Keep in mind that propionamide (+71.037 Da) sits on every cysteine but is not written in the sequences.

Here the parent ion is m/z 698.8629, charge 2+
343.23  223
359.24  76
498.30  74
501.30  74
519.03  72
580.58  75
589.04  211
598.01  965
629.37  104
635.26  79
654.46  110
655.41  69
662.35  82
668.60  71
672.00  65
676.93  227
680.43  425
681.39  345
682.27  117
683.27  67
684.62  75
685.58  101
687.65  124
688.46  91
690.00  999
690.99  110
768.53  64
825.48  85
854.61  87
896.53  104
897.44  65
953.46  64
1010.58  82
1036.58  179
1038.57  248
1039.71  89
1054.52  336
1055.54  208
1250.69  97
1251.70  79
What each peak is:
y3 +PVK: 343.23
y5 +GT: 501.30
y7 +GA: 629.37
y9 +PQ: 854.61
y11 +PS: 1038.57
y12++ +R: 598.01
b3 +SDR: 359.24
b7: 768.53
b8 +G: 825.48
b9 +A: 896.53
b10 +G: 953.46
b11 +T: 1054.52
b13 +PV: 1250.69
y12-H2O++: 589.04
b11-H2O: 1036.58
precursor-H2O++: 690.00
b9 isotope: 897.44
y11 isotope: 1039.71
b11 isotope: 1055.54
b13 isotope: 1251.70
Putative peptide: SDRPSPQGAGTPVK, probability 99%
Calculated monoisotopic mass: 1395.7106 Da; Mass error: +0.4 ppm; Bonds covered: 9 of 13

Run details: The sample: run type: fraction series; organism: Methanosaeta and Candidatus Velamenicoccus archaeovorus (enrichment culture); material: cells; medium: methanogenic medium with limonene as carbon source; extract: 10 000 S pellet (10kS cells); fraction: gel slice 04. The protein sample was treated with trypsin for digestion. Precursors were fragmented using CID; instrument: LTQ Orbitrap Velos. MS2 resolution: low (0.5 m/z tolerance).